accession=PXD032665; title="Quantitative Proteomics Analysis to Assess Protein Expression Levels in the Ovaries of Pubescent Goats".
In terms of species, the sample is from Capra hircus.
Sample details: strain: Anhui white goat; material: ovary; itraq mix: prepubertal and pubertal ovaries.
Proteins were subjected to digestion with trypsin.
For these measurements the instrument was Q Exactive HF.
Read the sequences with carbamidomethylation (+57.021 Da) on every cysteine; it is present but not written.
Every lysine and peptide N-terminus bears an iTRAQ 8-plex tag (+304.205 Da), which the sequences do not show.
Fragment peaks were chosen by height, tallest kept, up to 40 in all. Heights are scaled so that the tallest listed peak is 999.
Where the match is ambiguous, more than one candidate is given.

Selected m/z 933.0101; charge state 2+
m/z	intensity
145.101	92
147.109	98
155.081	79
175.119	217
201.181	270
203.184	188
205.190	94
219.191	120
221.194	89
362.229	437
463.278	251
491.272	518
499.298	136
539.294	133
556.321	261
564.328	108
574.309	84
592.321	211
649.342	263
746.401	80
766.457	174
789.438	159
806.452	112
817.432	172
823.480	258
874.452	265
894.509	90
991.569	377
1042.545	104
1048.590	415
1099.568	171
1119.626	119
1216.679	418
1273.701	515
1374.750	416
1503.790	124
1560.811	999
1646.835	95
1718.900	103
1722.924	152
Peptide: GETGPAGPAGPIGPVGAR
Chance of being right: 0.99
Runners-up: -
Molecular formula: C74[13C]7H133N24[15N]O25
Calculated mass: 1864.0110 Da
Precursor mass error: -2.8 ppm
Share of listed intensity explained: 69%
Cleavages seen: 13 of 17
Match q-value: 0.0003
Organism: Capra hircus
Residues whose order the peaks leave open: P11-I12, P14-A17
Peak annotations:
y_1	175.119
y_5	499.298
y_6	556.321
y_8	766.457
y_9	823.480
y_10	894.509
y_11	991.569
y_12	1048.590
y_13	1119.626
y_14	1216.679
y_15	1273.701
y_16	1374.750
y_17	1503.790
b_2	491.272
b_3	592.321
b_4	649.342
b_5	746.401
b_6	817.432
b_7	874.452
b_9	1042.545
b_10	1099.568
y_6-NH3	539.294
y_9-NH3	806.452
b_3-H2O	574.309
a_2	463.278
a_3	564.328
a_6	789.438
internal-GP	155.081